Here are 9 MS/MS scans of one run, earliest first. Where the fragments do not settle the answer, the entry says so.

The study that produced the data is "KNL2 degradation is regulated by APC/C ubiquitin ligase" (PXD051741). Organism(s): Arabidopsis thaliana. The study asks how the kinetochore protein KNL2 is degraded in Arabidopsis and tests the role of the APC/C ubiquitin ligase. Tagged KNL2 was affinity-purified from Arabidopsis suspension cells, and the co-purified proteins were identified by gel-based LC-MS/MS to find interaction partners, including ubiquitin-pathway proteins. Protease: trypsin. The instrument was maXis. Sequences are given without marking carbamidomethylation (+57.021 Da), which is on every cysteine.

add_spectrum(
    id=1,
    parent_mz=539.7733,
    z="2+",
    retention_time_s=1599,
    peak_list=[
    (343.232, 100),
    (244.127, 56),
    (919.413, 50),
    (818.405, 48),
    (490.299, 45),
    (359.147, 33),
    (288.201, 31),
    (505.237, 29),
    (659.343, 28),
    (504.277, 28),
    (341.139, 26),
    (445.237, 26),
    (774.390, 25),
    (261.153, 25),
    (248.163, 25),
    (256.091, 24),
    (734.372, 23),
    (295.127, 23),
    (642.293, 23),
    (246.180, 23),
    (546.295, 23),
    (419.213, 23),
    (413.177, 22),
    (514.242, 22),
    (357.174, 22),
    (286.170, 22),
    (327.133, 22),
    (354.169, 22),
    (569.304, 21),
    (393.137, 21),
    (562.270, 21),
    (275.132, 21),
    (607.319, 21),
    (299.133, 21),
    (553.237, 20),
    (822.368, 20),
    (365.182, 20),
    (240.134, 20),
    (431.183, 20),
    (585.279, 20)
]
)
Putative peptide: VASSEDFPVK
Confidence: highly likely, 90%
Other possibilities: none
Calculated mass: 1077.5342 Da
Precursor error: -2.0 ppm
Order not fixed by the main ion series: V1-S4, E5-D6, V9-K10
Fragment annotation: 343.232 (y3); 490.299 (y4); 734.372 (y6); 246.180 (y2); 240.134 (b3-H2O)

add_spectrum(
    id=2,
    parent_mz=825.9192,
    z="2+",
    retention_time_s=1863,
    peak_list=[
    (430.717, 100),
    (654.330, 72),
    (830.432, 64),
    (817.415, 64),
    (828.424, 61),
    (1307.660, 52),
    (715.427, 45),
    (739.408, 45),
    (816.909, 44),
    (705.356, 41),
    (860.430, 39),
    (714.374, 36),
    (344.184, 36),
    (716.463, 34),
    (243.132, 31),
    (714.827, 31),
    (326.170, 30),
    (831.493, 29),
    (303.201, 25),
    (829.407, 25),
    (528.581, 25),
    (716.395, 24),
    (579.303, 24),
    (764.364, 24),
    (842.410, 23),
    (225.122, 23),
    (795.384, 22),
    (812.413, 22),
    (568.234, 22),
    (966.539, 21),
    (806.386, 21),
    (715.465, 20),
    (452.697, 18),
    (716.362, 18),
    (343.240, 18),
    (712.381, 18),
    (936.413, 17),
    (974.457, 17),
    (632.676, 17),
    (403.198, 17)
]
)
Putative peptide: EITPDENIHEVAVGK
Confidence: highly likely, 90%
Other possibilities: none
Calculated mass: 1649.8261 Da
Precursor error: -1.3 ppm
Order not fixed by the main ion series: E1-I2, P4-E6, N7-I8, H9-A12, V13-K15
Fragment annotation: 654.330 (y12 2+); 817.415 (precursor-NH3 2+); 1307.660 (y12); 739.408 (y7); 816.909 (precursor-H2O 2+); 344.184 (b3); 243.132 (b2); 326.170 (b3-H2O); 303.201 (y3); 225.122 (b2-H2O); 966.539 (y9)

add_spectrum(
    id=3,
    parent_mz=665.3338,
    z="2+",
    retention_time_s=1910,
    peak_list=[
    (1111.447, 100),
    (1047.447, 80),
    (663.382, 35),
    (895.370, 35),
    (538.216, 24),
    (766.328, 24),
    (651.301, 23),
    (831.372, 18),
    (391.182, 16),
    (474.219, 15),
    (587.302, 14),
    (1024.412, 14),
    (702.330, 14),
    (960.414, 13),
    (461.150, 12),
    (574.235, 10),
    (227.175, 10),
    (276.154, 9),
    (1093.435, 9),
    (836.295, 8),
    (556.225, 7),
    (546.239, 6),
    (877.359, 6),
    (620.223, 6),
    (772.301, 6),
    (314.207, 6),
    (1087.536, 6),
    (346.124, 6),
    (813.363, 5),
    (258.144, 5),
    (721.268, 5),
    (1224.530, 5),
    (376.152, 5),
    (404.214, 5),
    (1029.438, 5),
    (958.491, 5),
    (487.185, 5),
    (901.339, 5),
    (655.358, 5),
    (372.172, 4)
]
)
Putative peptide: LEEAQEALGVDR
Confidence: about even, 60%
Other possibilities: none
Fragment annotation: 1087.536 (y10); 958.491 (y9); 372.172 (b3)

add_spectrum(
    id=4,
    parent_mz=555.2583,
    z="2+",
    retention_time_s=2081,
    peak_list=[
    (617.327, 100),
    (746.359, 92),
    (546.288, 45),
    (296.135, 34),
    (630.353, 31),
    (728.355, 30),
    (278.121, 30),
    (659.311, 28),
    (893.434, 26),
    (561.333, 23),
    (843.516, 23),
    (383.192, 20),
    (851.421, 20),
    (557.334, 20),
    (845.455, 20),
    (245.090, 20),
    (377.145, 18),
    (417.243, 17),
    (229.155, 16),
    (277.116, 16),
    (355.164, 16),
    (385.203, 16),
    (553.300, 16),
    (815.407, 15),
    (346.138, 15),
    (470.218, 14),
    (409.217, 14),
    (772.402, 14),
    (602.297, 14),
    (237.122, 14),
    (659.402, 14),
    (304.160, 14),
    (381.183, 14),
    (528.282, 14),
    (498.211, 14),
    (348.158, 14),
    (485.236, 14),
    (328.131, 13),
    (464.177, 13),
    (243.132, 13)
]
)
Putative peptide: ESFEAELER
Confidence: almost certain, 99%
Other possibilities: none
Calculated mass: 1108.5037 Da
Precursor error: -1.5 ppm
Order not fixed by the main ion series: E1-S2, E8-R9
Fragment annotation: 617.327 (y5); 746.359 (y6); 546.288 (y4); 728.355 (y6-H2O); 893.434 (y7); 417.243 (y3); 346.138 (b3-H2O); 304.160 (y2); 528.282 (y4-H2O)

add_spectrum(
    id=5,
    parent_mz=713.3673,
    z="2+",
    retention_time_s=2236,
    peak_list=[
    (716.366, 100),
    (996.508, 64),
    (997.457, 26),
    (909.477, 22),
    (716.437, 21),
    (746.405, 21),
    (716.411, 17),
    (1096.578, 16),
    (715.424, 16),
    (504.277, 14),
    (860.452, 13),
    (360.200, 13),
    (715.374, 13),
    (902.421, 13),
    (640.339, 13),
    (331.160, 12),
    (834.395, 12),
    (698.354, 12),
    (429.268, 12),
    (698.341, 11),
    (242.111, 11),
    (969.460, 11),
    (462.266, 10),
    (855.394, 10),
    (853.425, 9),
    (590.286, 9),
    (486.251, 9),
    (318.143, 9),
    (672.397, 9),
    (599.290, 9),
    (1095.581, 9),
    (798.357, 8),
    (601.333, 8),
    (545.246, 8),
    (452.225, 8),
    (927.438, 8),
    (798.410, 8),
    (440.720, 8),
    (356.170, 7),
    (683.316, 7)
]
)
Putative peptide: ASTAVSYGNLSLSR
Confidence: highly likely, 90%
Other possibilities: none
Calculated mass: 1424.7260 Da
Precursor error: -4.1 ppm
Order not fixed by the main ion series: A1-A4, Y7-L10, S11-R14
Fragment annotation: 996.508 (y9); 909.477 (y8); 331.160 (b4); 242.111 (b3-H2O); 462.266 (y4); 1095.581 (y10)

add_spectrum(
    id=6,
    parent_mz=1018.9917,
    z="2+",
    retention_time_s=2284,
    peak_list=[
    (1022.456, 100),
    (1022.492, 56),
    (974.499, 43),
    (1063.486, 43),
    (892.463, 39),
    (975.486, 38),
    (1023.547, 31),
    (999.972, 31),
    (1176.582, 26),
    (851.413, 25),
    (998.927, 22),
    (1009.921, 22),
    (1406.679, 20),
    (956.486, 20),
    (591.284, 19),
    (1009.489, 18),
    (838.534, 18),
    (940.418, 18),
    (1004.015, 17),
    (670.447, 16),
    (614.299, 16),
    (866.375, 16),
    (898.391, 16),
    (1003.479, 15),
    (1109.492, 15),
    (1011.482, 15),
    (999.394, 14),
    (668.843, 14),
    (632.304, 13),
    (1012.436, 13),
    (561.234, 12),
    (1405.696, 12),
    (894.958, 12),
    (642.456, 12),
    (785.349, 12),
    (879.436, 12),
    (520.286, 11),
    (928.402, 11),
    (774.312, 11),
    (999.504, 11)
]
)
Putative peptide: GSALGM[Oxidation]VTQLPSNDETSVSK
Confidence: about even, 60%
Other possibilities: none
Fragment annotation: 974.499 (b10); 1063.486 (y10); 1176.582 (y11); 956.486 (b10-H2O); 614.299 (b7-H2O); 632.304 (b7); 1405.696 (y13)

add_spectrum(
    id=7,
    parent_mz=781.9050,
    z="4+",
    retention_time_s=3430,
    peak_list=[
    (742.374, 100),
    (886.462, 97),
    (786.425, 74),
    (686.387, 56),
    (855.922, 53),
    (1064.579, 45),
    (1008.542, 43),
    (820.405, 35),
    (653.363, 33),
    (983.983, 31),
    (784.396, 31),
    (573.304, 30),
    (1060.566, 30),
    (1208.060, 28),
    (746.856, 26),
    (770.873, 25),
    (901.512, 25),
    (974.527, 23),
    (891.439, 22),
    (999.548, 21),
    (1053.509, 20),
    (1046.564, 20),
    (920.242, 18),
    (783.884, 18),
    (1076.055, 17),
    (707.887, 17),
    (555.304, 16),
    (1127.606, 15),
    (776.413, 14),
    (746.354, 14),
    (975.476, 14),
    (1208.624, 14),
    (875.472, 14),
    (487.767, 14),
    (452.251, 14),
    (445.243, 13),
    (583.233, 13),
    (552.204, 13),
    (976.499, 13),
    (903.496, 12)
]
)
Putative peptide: LGFSGQTVLAALGQAAVYNEEHSKPPPNTK
Confidence: highly likely, 90%
Other possibilities: none
Calculated mass: 3123.5989 Da
Precursor error: -2.6 ppm
Order not fixed by the main ion series: L1-L9, A11-L12, G13-Q14, Y18-K24, P25-K30
Fragment annotation: 886.462 (b9-NH3); 855.922 (y15 2+); 820.405 (y14 2+); 653.363 (y6); 983.983 (y18 2+); 770.873 (y13 2+); 974.527 (b10); 891.439 (y16 2+); 1076.055 (y20 2+); 975.476 (y18-NH3 2+); 1208.624 (y23-H2O 2+); 903.496 (b9)

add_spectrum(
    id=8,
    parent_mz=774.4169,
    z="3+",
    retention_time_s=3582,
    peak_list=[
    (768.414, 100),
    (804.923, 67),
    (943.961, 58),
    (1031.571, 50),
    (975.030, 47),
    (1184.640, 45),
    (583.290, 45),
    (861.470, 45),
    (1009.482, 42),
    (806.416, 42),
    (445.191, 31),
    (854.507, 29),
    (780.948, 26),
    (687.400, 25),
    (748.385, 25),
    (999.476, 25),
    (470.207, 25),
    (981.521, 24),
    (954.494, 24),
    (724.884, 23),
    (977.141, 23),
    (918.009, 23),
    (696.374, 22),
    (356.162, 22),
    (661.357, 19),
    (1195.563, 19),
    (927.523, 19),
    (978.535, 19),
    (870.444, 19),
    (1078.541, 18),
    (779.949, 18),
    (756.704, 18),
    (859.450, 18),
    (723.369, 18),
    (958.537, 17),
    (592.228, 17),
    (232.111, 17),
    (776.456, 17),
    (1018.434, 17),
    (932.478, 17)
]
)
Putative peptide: QMINLLLSSHPENFVNPVIR
Confidence: highly likely, 90%
Other possibilities: none
Calculated mass: 2320.2362 Da
Precursor error: -3.1 ppm
Order not fixed by the main ion series: Q1-M2, P11-E12, N13-R20
Fragment annotation: 768.414 (precursor-H2O 3+); 804.923 (y14 2+); 1031.571 (y18 2+); 975.030 (y17 2+); 1184.640 (y10); 583.290 (b5-NH3); 861.470 (y15 2+); 748.385 (y13 2+); 470.207 (b4-NH3); 918.009 (y16 2+); 696.374 (b6-NH3); 356.162 (b3-NH3); 661.357 (y11 2+); 958.537 (y8); 232.111 (a2)

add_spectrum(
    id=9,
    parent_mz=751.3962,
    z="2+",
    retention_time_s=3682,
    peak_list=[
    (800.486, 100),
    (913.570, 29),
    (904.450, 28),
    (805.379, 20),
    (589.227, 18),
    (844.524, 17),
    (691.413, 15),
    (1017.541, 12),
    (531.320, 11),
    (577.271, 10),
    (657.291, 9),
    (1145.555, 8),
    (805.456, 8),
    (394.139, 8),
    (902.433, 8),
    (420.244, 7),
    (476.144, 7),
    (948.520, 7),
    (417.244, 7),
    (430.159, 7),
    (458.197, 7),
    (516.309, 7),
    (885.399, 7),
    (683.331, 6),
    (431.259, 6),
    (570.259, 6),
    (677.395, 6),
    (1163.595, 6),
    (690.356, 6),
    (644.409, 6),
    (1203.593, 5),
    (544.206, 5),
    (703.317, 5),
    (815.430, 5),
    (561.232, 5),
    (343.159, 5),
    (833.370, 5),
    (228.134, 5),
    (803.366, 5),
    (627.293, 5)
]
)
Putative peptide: DMDNLIPVAISSVK
Confidence: highly likely, 90%
Other possibilities: none
Calculated mass: 1500.7858 Da
Precursor error: -5.3 ppm
Order not fixed by the main ion series: D1-N4, P7-I10, S11-K14
Fragment annotation: 800.486 (y8); 913.570 (y9); 589.227 (b5); 420.244 (y4); 476.144 (b4); 561.232 (a5); 343.159 (internal-DNL)